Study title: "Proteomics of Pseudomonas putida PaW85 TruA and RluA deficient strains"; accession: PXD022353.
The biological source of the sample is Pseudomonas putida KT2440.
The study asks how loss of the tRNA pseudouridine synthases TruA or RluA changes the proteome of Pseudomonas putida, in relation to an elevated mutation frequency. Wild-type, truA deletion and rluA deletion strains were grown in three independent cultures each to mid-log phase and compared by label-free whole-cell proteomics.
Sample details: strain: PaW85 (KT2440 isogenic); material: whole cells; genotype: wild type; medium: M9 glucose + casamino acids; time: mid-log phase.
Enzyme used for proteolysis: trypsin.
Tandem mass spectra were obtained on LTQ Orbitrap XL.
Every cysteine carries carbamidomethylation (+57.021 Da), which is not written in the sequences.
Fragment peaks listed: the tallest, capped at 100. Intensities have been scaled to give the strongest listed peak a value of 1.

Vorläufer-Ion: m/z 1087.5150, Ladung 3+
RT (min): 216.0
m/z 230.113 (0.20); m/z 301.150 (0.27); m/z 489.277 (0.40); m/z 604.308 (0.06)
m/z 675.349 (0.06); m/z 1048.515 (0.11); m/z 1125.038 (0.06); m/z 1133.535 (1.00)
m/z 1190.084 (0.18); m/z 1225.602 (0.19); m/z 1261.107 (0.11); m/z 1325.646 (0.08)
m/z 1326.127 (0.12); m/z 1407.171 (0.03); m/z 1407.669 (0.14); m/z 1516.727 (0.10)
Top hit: TQAFYEAALPYGEMAAQALADHHVAN[Deamidated]GGISR
Reliability: 0.90
Could also be: none in contention
Elemental formula: C143H214N40O46S
Theoretical neutral mass: 3259.5357 Da
Matched intensity: 88%
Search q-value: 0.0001
Taxon: Pseudomonas putida
Neutral mass: 3259.523 Da
Annotated peaks: 230.113 = b2; 301.150 = b3; 489.277 = y5; 604.308 = y6; 675.349 = y7; 1048.515 = y10; 1125.038 = y22-NH3^2+; 1133.535 = y22^2+; 1190.084 = y23^2+; 1225.602 = y24^2+; 1261.107 = y25^2+; 1325.646 = y26^2+; 1407.171 = y27^2+